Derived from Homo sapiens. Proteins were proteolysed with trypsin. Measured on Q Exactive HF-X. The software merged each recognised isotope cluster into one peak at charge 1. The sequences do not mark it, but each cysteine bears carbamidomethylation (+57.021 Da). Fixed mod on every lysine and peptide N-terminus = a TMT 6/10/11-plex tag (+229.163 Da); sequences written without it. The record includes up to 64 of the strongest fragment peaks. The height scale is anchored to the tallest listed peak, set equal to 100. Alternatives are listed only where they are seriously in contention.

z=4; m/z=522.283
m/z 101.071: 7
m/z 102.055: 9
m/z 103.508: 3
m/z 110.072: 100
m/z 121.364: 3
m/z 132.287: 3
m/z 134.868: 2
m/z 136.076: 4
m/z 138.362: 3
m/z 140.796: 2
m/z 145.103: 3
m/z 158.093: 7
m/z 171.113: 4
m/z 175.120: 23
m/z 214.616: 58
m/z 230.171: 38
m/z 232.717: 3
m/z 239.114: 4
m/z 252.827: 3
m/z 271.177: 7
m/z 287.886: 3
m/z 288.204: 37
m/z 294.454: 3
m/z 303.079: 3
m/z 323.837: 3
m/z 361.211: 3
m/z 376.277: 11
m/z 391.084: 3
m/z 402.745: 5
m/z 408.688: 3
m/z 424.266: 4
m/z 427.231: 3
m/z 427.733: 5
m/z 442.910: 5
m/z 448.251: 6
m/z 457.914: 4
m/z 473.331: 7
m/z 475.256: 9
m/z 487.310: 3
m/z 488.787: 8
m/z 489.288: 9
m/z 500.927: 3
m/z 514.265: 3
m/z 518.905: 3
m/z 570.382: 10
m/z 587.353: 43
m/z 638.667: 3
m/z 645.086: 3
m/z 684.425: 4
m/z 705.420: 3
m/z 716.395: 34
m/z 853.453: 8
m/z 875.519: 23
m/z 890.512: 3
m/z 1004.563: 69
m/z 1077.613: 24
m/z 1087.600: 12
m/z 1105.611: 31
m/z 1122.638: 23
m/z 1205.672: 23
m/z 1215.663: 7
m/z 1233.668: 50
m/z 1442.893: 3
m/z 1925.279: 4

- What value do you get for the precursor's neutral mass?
  It is 2085.103 Da, since (m/z − 1.00728) × 4 gives that value.

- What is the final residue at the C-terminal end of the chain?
  Arginine (R)

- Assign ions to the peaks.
  y1+ 175.12
y2+ 288.20
y5+ 587.35
y6+ 716.40
y7+ 853.45
y7++ 427.23
b3++ 402.75
b4+ 875.52
b5+ 1004.56
b6+ 1105.61
b7+ 1233.67
y1-NH3+ 158.09
y2-NH3+ 271.18
b6-H2O+ 1087.60
b7-H2O+ 1215.66
a6+ 1077.61
a7+ 1205.67
internal-GL 171.11
Imm-Q 101.07
Imm-E 102.06
Imm-H 110.07
intact tag 230.17

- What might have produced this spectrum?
  KCGAETQHEGLELR, firm, 99%

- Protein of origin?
  Guanine nucleotide-exchange factor SEC12 (PREB, Q9HCU5), residues 127 to 140.

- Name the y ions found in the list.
  y1, y2, y5, y6 and y7.